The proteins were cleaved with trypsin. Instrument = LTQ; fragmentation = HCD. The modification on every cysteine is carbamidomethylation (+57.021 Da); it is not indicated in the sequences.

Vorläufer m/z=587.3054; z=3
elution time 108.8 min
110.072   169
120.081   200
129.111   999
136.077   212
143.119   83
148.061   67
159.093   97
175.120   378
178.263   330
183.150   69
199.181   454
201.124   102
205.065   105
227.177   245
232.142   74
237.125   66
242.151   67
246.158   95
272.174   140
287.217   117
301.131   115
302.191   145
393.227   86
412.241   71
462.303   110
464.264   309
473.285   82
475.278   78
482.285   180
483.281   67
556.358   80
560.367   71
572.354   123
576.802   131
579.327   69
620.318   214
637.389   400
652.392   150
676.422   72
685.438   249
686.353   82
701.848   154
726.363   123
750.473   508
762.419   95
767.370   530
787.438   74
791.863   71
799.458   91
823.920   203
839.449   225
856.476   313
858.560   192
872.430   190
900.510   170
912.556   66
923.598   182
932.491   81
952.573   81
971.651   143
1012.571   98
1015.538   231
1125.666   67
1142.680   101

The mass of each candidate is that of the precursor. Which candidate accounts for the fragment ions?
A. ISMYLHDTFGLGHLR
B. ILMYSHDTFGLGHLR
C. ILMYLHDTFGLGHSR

Candidate B. The b and y ion matches total 9 for A, 12 for B and 6 for C.

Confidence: almost certain, 99%
Interpreted peaks: imm(H) at 110.072 | imm(F) at 120.081 | imm(Y) at 136.077 | y1 at 175.120 | a2 at 199.181 | b2 at 227.177 | y4 at 482.285 | y10++ at 576.802 | y11++ at 620.318 | y6 at 652.392 | y12++ at 701.848 | y13++ at 767.370 | y7 at 799.458 | y14++ at 823.920 | y8 at 900.510 | y9 at 1015.538